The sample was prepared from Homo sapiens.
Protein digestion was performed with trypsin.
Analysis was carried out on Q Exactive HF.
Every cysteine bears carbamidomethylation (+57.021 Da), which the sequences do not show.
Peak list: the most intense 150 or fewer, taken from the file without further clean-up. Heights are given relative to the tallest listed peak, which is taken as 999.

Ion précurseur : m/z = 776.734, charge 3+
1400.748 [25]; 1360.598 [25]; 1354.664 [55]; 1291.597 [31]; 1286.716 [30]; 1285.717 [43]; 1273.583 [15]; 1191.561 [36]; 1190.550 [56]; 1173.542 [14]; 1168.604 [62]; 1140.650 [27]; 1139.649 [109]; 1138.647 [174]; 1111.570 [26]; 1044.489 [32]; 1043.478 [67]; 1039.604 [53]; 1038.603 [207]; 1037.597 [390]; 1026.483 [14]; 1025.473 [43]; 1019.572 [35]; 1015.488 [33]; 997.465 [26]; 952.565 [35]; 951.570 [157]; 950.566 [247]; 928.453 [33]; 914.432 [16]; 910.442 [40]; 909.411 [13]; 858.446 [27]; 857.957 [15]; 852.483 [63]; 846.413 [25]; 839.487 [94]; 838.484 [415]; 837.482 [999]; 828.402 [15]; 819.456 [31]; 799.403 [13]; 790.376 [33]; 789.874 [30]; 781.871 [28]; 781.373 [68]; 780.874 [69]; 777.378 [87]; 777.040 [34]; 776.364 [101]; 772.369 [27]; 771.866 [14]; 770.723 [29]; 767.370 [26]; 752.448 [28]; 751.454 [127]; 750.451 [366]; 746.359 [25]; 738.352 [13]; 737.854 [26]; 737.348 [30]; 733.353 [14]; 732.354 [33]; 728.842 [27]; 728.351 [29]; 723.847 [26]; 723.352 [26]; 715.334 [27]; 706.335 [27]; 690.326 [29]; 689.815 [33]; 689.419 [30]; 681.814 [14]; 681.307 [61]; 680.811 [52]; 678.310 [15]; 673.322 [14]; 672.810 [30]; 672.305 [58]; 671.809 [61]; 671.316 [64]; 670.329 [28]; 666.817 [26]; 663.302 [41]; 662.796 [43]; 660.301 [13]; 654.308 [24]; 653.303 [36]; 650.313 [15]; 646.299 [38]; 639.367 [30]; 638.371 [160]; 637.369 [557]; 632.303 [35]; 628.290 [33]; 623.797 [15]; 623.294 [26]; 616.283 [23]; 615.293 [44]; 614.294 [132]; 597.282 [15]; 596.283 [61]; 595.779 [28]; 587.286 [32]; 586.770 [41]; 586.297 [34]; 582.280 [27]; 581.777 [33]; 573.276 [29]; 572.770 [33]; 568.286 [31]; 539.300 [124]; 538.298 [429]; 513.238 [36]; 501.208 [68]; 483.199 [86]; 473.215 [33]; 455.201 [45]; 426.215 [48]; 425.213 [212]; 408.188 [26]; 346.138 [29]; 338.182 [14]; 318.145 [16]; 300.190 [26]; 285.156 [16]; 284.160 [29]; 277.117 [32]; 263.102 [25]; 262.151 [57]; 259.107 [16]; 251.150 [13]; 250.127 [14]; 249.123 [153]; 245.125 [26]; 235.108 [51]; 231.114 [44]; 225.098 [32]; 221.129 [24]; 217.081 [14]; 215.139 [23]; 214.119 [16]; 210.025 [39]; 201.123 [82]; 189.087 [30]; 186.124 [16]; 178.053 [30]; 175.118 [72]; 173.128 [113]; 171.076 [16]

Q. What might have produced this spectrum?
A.
#1 EFSHLGKEDFTSLSLVLYSR, probability 99%

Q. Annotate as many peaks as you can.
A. 837.482 y7, 637.369 y5, 538.298 y4, 838.484 y7 isotope, 1037.597 y9, 750.451 y6, 950.566 y8, 425.213 y3, 1038.603 y9 isotope, 1138.647 y10, 638.371 y5 isotope, 951.570 y8 isotope, 249.123 a2, 614.294 b5, 751.454 y6 isotope, 539.300 y4 isotope, 173.128 internal SL-CO, 1139.649 y10 isotope, 839.487 y7 2nd isotope, 483.199 b4-H2O, 201.123 internal SL, 175.118 y1, 780.874 b14-H2O 2+, 501.208 b4, 781.373 b14-H2O 2+ isotope, 1043.478 b9, 671.316 b6, 596.283 b5-H2O, 681.307 b12-NH3 2+, 262.151 y2, 1190.550 b10, 1039.604 y9 2nd isotope, 680.811 b12-H2O 2+, 235.108 internal FS, 426.215 y3 isotope, 615.293 b5 isotope, 1285.717 y11, 1025.473 b9-H2O, 586.770 b10-H2O 2+, 910.442 b8-H2O, 646.299 b11 2+, 653.303 b6-H2O, 513.238 b9-H2O 2+, 1191.561 b10 isotope, 586.297 a5, 689.815 b12 2+, 790.376 b14 2+ isotope, 473.215 a4, 1015.488 a9, 928.453 b8, 277.117 b2, 1044.489 b9 isotope, 225.098 internal SH, 1291.597 b11, 1286.716 y11 isotope, 789.874 b14 2+, 189.087 internal TS, 737.348 b13-H2O 2+, 770.723 parent-H2O 3+, 346.138 b3-H2O, 595.779 b10 2+, 781.871 b14-H2O 2+ 2nd isotope, 1140.650 y10 2nd isotope, 300.190 internal SLV, 408.188 y3-NH3, 245.125 y2-NH3, 737.854 b13-H2O 2+ isotope, 846.413 b15 2+, 746.359 b13 2+, 263.102 internal DF, 1400.748 y12, 654.308 b6-H2O isotope, 259.107 b2-H2O, 171.076 internal TS-H2O, 186.124 internal GK, 597.282 b5-H2O isotope, 857.957 y15 2+, 1273.583 b11-H2O, 250.127 a2 isotope, 681.814 b12-NH3 2+ isotope, 1026.483 b9-H2O isotope, 338.182 internal SHL, 738.352 b13-H2O 2+ 2nd isotope, 251.150 internal HL, 799.403 b7